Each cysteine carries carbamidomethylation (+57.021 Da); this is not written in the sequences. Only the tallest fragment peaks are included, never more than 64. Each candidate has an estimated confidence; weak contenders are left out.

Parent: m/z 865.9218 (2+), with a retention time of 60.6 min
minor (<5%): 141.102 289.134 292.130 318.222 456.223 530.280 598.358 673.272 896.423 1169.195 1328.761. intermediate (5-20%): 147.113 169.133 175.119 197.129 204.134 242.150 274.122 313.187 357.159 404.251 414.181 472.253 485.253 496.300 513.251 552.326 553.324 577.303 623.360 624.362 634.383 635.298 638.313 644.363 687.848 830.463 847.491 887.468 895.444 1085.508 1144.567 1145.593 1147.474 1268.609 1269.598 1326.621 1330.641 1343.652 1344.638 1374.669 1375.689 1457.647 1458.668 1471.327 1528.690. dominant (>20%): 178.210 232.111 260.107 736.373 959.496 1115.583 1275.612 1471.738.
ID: CVPVCGVPREPFEGK (confidence 0.99)
Molecular formula: C75H119N21O22S2
Bond coverage: 10 of 14
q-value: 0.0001
Source protein: Complement C1s (C1S, F7EI47)
Taxon: Macaca mulatta
Neutral mass: 1729.829 Da
What each peak is:
| m/z | ion |
|---|---|
| 147.113 | y1+ |
| 169.133 | int(VP-CO) |
| 197.129 | int(VP) |
| 204.134 | y2+ |
| 232.111 | a2+ |
| 260.107 | b2+ |
| 357.159 | b3+ |
| 414.181 | int(PVCG) |
| 456.223 | b4+ |
| 513.251 | b9++ |
| 577.303 | y5+ |
| 638.313 | y11++ |
| 673.272 | b6+ |
| 687.848 | y12++ |
| 736.373 | y13++ |
| 959.496 | y8+ |
| 1115.583 | y10+ |
| 1275.612 | y11+ |
| 1374.669 | y12+ |
| 1471.738 | y13+ |

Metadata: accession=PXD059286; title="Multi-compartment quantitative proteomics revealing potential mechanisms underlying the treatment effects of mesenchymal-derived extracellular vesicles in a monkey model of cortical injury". Sample from Macaca mulatta. Experimental condition: material: depleted plasma; health: cortical injury of primary motor cortex; time: 14 days after injury (before second infusion). Protease for the digest: trypsin. Spectra from Orbitrap Fusion Lumos, fragmentation method HCD.